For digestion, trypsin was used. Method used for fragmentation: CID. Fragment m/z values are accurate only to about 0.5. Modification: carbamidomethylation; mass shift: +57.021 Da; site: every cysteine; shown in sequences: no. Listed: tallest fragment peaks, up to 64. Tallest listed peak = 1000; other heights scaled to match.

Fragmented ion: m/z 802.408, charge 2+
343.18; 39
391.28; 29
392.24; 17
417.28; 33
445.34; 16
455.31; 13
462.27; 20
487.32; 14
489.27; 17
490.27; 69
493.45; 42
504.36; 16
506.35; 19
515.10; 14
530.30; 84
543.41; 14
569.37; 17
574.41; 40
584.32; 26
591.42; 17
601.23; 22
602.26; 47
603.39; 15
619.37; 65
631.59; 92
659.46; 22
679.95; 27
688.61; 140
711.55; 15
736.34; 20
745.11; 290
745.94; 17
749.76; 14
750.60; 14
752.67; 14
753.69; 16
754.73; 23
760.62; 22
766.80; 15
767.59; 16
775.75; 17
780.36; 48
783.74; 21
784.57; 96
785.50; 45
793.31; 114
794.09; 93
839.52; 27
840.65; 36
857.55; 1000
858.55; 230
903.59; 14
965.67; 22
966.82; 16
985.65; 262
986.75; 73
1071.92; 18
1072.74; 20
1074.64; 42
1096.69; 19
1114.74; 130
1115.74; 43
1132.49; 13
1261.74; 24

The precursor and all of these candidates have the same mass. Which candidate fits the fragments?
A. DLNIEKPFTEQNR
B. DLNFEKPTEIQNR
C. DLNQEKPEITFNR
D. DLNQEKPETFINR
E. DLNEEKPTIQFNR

B, that is, DLNFEKPTEIQNR. The b and y ions that match come to 8 for A, 16 for B, 6 for C, 6 for D and 8 for E.

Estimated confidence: near certain, 99%
Assigned peaks: b3 (343.18), y3 (417.28), a4 (462.27), b4 (490.27), y8^2 (493.45), y4 (530.30), b5-H2O (601.23), b5-NH3 (602.26), b5-NH3 iso1 (603.39), b5 (619.37), y10^2 (631.59), y5 (659.46), y11^2 (688.61), y12^2 (745.11), y6 (760.62), precursor-H2O^2 (793.31), y7-H2O (839.52), y7-NH3 (840.65), y7 (857.55), y7 iso1 (858.55), y8 (985.65), y8 iso1 (986.75), b9 (1074.64), y9 (1114.74), y9 iso1 (1115.74), y10 (1261.74)